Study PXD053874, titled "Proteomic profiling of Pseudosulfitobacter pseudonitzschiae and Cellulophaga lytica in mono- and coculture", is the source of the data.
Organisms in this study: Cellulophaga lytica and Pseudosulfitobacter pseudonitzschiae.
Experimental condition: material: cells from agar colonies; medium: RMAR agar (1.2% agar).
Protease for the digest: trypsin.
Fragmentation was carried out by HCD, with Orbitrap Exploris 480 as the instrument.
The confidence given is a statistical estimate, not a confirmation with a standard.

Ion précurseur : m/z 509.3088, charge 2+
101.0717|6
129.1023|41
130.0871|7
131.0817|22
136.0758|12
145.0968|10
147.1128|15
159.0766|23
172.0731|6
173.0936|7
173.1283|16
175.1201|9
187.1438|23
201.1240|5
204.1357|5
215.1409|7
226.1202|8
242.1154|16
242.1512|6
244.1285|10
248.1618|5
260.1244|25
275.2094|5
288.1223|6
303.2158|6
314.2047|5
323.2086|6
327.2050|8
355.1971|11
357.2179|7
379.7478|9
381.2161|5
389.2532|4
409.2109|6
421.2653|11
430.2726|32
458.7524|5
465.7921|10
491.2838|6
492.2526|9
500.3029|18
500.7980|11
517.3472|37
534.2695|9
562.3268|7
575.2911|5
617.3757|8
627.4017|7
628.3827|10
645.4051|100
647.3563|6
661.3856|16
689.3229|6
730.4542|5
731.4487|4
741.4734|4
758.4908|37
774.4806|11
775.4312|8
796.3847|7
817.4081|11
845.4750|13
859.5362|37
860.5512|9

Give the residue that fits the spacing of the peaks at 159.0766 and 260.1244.
Observed difference: 101.0478. Matching residue: threonine (T). Residue mass: 101.0477.

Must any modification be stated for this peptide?
None.

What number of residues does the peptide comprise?
Peptide length = 9 residues.

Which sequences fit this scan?
* SATIQTIRK, 99%

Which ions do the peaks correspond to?
- 101.07: immonium Q
- 129.10: y1-H2O
- 130.09: y1-NH3
- 131.08: a2
- 145.10: int AT-CO
- 147.11: y1
- 159.08: b2
- 173.09: int AT
- 187.14: int TI-CO
- 215.14: int TI
- 242.12: b3-H2O
- 242.15: int IQ
- 260.12: b3
- 303.22: y2
- 314.20: y5-H2O^2
- 323.21: y5^2
- 355.20: b4-H2O
- 379.75: y6^2
- 421.27: y7-H2O^2
- 430.27: y7^2
- 465.79: y8^2
- 500.30: precursor-H2O^2
- 500.80: precursor-NH3^2
- 517.35: y4
- 627.40: y5-H2O
- 628.38: y5-NH3
- 645.41: y5
- 758.49: y6
- 859.54: y7

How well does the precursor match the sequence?
The error is +5.1 ppm, given a calculated m/z of 509.3062.

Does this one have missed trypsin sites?
The peptide has 1, after R8.

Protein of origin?
Uncharacterized protein (Celly_2764, F0RB04, Cellulophaga lytica), residues 122 to 130.

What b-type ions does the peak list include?
b2 and b3.